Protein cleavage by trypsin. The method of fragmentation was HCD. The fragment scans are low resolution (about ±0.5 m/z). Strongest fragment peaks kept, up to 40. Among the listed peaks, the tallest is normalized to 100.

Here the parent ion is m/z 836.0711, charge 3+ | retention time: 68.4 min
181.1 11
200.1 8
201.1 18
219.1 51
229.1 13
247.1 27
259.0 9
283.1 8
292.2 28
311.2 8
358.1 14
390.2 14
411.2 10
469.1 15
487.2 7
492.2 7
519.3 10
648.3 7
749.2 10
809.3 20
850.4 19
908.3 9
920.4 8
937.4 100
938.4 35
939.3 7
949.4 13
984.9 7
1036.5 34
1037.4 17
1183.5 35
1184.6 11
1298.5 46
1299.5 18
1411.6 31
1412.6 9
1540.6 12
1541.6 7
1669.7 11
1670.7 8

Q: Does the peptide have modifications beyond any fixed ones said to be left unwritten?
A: None.

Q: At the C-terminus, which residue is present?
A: That is lysine (K).

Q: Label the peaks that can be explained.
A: 390.2 (y3), 519.3 (y4), 648.3 (y5), 749.2 (y6), 850.4 (y7), 937.4 (y8), 469.1 (y8 2+), 1036.5 (y9), 1183.5 (y10), 1298.5 (y11), 1411.6 (y12), 1540.6 (y13), 1669.7 (y14), 984.9 (y17 2+), 247.1 (b2), 920.4 (y8-NH3), 229.1 (b2-H2O), 219.1 (a2), 809.3 (a7), 949.4 (y16 2+ or b8-NH3), 938.4 (y8 isotope), 1037.4 (y9 isotope), 1184.6 (y10 isotope), 1299.5 (y11 isotope), 1412.6 (y12 isotope), 1541.6 (y13 isotope), 1670.7 (y14 isotope)

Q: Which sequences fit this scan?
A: VFYQAEVEELDFVSTTEESRK 99%